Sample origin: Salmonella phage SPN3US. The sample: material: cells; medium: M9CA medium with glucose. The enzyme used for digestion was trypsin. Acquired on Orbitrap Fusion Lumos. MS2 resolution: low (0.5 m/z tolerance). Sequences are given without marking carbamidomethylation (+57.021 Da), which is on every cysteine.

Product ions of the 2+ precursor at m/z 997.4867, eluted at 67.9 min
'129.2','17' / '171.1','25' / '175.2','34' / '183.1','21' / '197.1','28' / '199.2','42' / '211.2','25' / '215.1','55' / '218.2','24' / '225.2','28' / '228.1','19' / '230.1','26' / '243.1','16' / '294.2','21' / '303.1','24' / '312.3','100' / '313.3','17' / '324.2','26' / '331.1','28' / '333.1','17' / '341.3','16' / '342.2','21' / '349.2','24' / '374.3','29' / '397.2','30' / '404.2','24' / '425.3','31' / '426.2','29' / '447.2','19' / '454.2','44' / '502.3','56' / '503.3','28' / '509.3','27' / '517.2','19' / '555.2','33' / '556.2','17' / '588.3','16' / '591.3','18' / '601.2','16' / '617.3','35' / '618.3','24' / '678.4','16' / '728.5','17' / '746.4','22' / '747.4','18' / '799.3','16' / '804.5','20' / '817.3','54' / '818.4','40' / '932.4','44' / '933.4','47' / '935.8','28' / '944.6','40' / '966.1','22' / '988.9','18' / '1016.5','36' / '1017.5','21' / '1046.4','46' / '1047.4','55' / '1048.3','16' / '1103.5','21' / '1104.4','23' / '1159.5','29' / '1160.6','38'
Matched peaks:
y_2	218.2
y_3	333.1
y_4	404.2
y_5	517.2
y_6	588.3
y_8	804.5
y_10	1016.5
y_11	1103.5
b_2	199.2
b_3	312.3
b_4	425.3
b_7	728.5
y_1-H2O	129.2
b_3-H2O	294.2
a_2	171.1
a_4	397.2
y_10 13C	1017.5
Peptide matches:
1) TPIISESYSPDESAIADAK, 99%
PTMs: none
Molecular formula: C86H136N20O34
Calculated mass: 1992.9528 Da
Error: +3.0 ppm
Cleavages seen: 12 of 18
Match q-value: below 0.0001
Order not shown by the fragments: T1-P2, S5-S7, P10-D11, E12-S13, A18-K19